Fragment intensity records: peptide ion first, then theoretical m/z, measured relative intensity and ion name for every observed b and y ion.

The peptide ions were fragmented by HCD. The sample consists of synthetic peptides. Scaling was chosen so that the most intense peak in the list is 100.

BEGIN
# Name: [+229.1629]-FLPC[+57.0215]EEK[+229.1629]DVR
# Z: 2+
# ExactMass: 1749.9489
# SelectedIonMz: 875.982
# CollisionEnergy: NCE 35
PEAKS
m/z = 1477.776, rel = 11, ion = b8;
m/z = 1374.725, rel = 6, ion = y9;
m/z = 1261.641, rel = 30, ion = y8;
m/z = 1164.588, rel = 2, ion = y7;
m/z = 1005.491, rel = 3, ion = b6;
m/z = 1004.557, rel = 2, ion = y6;
m/z = 788.926, rel = 2, ion = b9++;
m/z = 747.406, rel = 1, ion = b4;
m/z = 746.472, rel = 7, ion = y4;
m/z = 739.392, rel = 8, ion = b8++;
m/z = 687.866, rel = 5, ion = y9++;
m/z = 631.324, rel = 8, ion = y8++;
m/z = 490.323, rel = 44, ion = b2;
m/z = 389.214, rel = 2, ion = y3;
m/z = 377.239, rel = 74, ion = b1;
m/z = 274.187, rel = 100, ion = y2;
m/z = 175.119, rel = 18, ion = y1
END

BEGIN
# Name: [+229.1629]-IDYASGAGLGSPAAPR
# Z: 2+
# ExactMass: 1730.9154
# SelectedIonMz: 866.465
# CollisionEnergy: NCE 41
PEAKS
m/z = 1557.811, rel = 3, ion = b15;
m/z = 1389.676, rel = 14, ion = y15;
m/z = 1274.649, rel = 35, ion = y14;
m/z = 1221.631, rel = 7, ion = b11;
m/z = 1134.599, rel = 6, ion = b10;
m/z = 1111.585, rel = 15, ion = y13;
m/z = 1077.578, rel = 9, ion = b9;
m/z = 1040.548, rel = 15, ion = y12;
m/z = 964.494, rel = 35, ion = b8;
m/z = 953.516, rel = 12, ion = y11;
m/z = 907.472, rel = 16, ion = b7;
m/z = 896.495, rel = 4, ion = y10;
m/z = 836.435, rel = 19, ion = b6;
m/z = 825.458, rel = 8, ion = y9;
m/z = 779.414, rel = 11, ion = b5;
m/z = 768.436, rel = 3, ion = y8;
m/z = 692.382, rel = 20, ion = b4;
m/z = 655.352, rel = 8, ion = y7;
m/z = 621.345, rel = 25, ion = b3;
m/z = 598.331, rel = 5, ion = y6;
m/z = 511.299, rel = 24, ion = y5;
m/z = 458.281, rel = 100, ion = b2;
m/z = 414.246, rel = 2, ion = y4;
m/z = 343.254, rel = 25, ion = b1;
m/z = 343.209, rel = 9, ion = y3;
m/z = 272.172, rel = 23, ion = y2;
m/z = 175.119, rel = 18, ion = y1
END

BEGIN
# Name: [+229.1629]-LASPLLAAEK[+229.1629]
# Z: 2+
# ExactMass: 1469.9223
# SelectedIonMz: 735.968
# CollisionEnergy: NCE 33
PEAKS
m/z = 1128.683, rel = 25, ion = y9;
m/z = 1095.661, rel = 8, ion = b9;
m/z = 1057.646, rel = 25, ion = y8;
m/z = 970.613, rel = 50, ion = y7;
m/z = 966.619, rel = 8, ion = b8;
m/z = 895.581, rel = 17, ion = b7;
m/z = 824.544, rel = 25, ion = b6;
m/z = 760.477, rel = 25, ion = y5;
m/z = 711.460, rel = 25, ion = b5;
m/z = 647.393, rel = 42, ion = y4;
m/z = 576.355, rel = 33, ion = y3;
m/z = 505.318, rel = 25, ion = y2;
m/z = 501.323, rel = 100, ion = b3;
m/z = 414.291, rel = 75, ion = b2;
m/z = 376.276, rel = 50, ion = y1;
m/z = 343.254, rel = 75, ion = b1
END

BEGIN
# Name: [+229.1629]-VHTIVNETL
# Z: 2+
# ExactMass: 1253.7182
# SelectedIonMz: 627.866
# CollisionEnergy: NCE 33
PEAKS
m/z = 1022.583, rel = 11, ion = b7;
m/z = 893.541, rel = 14, ion = b6;
m/z = 779.498, rel = 48, ion = b5;
m/z = 680.429, rel = 60, ion = b4;
m/z = 575.304, rel = 2, ion = y5;
m/z = 567.345, rel = 55, ion = b3;
m/z = 562.319, rel = 16, ion = b8++;
m/z = 511.795, rel = 100, ion = b7++;
m/z = 476.235, rel = 4, ion = y4;
m/z = 466.298, rel = 27, ion = b2;
m/z = 447.274, rel = 100, ion = b6++;
m/z = 390.252, rel = 57, ion = b5++;
m/z = 362.192, rel = 4, ion = y3;
m/z = 340.718, rel = 77, ion = b4++;
m/z = 329.239, rel = 16, ion = b1;
m/z = 233.150, rel = 53, ion = y2;
m/z = 132.102, rel = 15, ion = y1
END

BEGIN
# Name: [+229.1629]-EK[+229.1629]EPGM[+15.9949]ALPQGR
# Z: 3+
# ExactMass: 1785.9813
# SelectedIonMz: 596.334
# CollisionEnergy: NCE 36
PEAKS
m/z = 999.588, rel = 1, ion = b5;
m/z = 942.483, rel = 9, ion = y9;
m/z = 806.942, rel = 4, ion = b11++;
m/z = 788.408, rel = 1, ion = y7;
m/z = 778.431, rel = 2, ion = b10++;
m/z = 716.471, rel = 2, ion = b2;
m/z = 714.895, rel = 4, ion = y11++;
m/z = 665.876, rel = 20, ion = b8++;
m/z = 641.373, rel = 21, ion = y6;
m/z = 609.334, rel = 24, ion = b7++;
m/z = 573.815, rel = 15, ion = b6++;
m/z = 570.336, rel = 14, ion = y5;
m/z = 500.297, rel = 20, ion = b5++;
m/z = 457.252, rel = 36, ion = y4;
m/z = 423.260, rel = 100, ion = b3++;
m/z = 360.199, rel = 2, ion = y3;
m/z = 359.213, rel = 10, ion = b1;
m/z = 358.739, rel = 13, ion = b2++;
m/z = 232.140, rel = 5, ion = y2;
m/z = 229.130, rel = 4, ion = y4++;
m/z = 175.119, rel = 24, ion = y1
END

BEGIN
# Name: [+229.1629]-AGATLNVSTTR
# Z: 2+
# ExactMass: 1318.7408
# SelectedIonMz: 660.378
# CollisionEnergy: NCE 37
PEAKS
m/z = 1044.589, rel = 6, ion = b9;
m/z = 1019.548, rel = 45, ion = y10;
m/z = 962.527, rel = 10, ion = y9;
m/z = 943.541, rel = 18, ion = b8;
m/z = 891.489, rel = 16, ion = y8;
m/z = 856.509, rel = 31, ion = b7;
m/z = 790.442, rel = 12, ion = y7;
m/z = 757.441, rel = 100, ion = b6;
m/z = 677.358, rel = 12, ion = y6;
m/z = 643.398, rel = 45, ion = b5;
m/z = 563.315, rel = 10, ion = y5;
m/z = 530.314, rel = 54, ion = b4;
m/z = 510.278, rel = 1, ion = y10++;
m/z = 464.246, rel = 13, ion = y4;
m/z = 429.266, rel = 33, ion = b3;
m/z = 377.214, rel = 7, ion = y3;
m/z = 358.229, rel = 19, ion = b2;
m/z = 301.207, rel = 37, ion = b1;
m/z = 276.167, rel = 11, ion = y2;
m/z = 175.119, rel = 63, ion = y1
END

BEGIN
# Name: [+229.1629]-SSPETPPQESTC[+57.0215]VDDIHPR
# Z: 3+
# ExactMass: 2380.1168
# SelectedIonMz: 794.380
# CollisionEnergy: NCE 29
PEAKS
m/z = 1553.701, rel = 9, ion = y13;
m/z = 1328.590, rel = 6, ion = y11;
m/z = 1199.547, rel = 18, ion = y10;
m/z = 1112.515, rel = 11, ion = y9;
m/z = 1055.483, rel = 13, ion = b17++;
m/z = 1053.541, rel = 5, ion = b8;
m/z = 1011.468, rel = 17, ion = y8;
m/z = 851.437, rel = 5, ion = y7;
m/z = 825.881, rel = 98, ion = y14++;
m/z = 777.354, rel = 6, ion = y13++;
m/z = 752.369, rel = 6, ion = y6;
m/z = 731.377, rel = 100, ion = b5;
m/z = 630.330, rel = 18, ion = b4;
m/z = 600.277, rel = 4, ion = y10++;
m/z = 522.315, rel = 6, ion = y4;
m/z = 409.231, rel = 4, ion = y3;
m/z = 404.234, rel = 3, ion = b2;
m/z = 272.172, rel = 21, ion = y2
END

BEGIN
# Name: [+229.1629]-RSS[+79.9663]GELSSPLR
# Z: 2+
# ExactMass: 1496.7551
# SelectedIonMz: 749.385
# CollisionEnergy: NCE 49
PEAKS
m/z = 858.468, rel = 7, ion = y8;
m/z = 672.404, rel = 14, ion = y6;
m/z = 559.320, rel = 7, ion = y5;
m/z = 473.303, rel = 3, ion = b2;
m/z = 472.288, rel = 10, ion = y4;
m/z = 413.687, rel = 4, ion = b5++;
m/z = 386.271, rel = 21, ion = b1;
m/z = 385.256, rel = 19, ion = y3;
m/z = 288.203, rel = 3, ion = y2;
m/z = 280.164, rel = 9, ion = y5++;
m/z = 175.119, rel = 100, ion = y1
END

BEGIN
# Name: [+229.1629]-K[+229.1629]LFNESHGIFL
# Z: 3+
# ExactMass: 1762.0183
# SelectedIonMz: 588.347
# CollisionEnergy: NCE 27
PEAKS
m/z = 742.935, rel = 68, ion = b9++;
m/z = 686.393, rel = 74, ion = b8++;
m/z = 657.882, rel = 37, ion = b7++;
m/z = 589.353, rel = 32, ion = b6++;
m/z = 545.837, rel = 26, ion = b5++;
m/z = 279.170, rel = 100, ion = y2
END